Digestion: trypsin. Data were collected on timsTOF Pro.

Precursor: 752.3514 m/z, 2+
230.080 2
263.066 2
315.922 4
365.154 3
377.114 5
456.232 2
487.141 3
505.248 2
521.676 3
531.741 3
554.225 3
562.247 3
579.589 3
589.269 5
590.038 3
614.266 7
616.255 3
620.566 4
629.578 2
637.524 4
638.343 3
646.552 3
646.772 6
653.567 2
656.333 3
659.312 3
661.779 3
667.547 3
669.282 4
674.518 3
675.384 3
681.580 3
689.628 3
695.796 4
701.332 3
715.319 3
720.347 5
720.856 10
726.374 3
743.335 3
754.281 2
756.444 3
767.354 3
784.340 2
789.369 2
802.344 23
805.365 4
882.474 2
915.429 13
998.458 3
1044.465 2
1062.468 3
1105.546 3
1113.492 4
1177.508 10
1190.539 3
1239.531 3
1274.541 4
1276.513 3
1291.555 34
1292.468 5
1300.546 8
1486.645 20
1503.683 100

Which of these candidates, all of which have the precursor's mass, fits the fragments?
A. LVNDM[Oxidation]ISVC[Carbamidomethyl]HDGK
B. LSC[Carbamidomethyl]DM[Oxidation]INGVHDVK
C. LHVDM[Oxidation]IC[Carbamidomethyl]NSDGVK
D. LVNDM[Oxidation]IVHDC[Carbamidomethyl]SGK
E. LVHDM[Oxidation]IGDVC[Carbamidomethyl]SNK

A.

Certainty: near certain, 99%
Peak annotations: 616.255 [y5], 715.319 [y6], 802.344 [y7], 915.429 [y8], 1062.468 [y9], 531.741 [y9++], 1177.508 [y10], 1291.555 [y11], 695.796 [y12++], 589.269 [b5], 789.369 [b7], 1300.546 [b11], 784.340 [y7-H2O], 1044.465 [y9-H2O], 1113.492 [y10-CH4SO], 720.347 [precursor-CH4SO++], 743.335 [precursor-H2O++], 1503.683 [precursor], 377.114 [NDM[Oxidation] internal]